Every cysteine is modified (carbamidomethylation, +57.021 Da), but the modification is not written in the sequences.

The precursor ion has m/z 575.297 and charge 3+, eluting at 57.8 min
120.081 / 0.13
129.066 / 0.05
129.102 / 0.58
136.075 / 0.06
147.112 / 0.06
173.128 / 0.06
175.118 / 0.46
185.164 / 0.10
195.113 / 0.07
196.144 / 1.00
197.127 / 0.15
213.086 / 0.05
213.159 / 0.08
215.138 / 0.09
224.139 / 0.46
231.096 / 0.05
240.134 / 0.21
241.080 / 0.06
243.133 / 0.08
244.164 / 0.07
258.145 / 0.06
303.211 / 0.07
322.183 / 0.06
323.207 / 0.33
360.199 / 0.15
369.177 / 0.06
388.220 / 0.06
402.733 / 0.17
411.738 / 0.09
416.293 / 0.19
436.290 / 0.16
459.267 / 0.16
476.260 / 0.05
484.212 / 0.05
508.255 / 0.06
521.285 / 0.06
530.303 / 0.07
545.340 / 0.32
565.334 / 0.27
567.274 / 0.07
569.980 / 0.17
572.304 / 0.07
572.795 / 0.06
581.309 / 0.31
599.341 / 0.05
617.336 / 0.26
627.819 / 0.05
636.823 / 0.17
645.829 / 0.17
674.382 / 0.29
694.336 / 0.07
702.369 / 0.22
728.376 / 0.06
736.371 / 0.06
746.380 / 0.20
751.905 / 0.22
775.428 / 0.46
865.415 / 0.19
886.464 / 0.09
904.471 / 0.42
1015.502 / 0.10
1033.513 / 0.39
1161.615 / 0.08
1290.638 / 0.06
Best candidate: ALHAQSQELESAVGQR (99%)
Elemental formula: C71H118N24O26
Explained intensity: 16%
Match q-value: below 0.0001
Protein: HAUS augmin-like complex subunit 5 (Haus5, Q9D786)
Precursor neutral mass: 1722.869 Da
Residues the ladder does not order: A1-H3, A4-Q5, S6-Q7, G14-Q15
Peak assignments:
175.118 → y1
617.336 → y6
746.380 → y7
865.415 → b8
459.267 → y4
360.199 → y3
530.303 → y5
521.285 → b5
736.371 → b7
322.183 → b3

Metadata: The sample was obtained from Mus musculus. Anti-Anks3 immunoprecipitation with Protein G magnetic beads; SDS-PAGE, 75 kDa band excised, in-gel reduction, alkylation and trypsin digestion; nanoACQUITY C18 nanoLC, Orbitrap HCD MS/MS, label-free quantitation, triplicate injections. Conditions of this sample: strain: Pkd1 flox/flox; Pax8rtTA; TetOCre; material: primary kidney cell culture; extract: anti-Anks3 immunoprecipitate, 75 kDa gel band. Digestion was done with trypsin. Tandem mass spectra were obtained on Q Exactive Plus.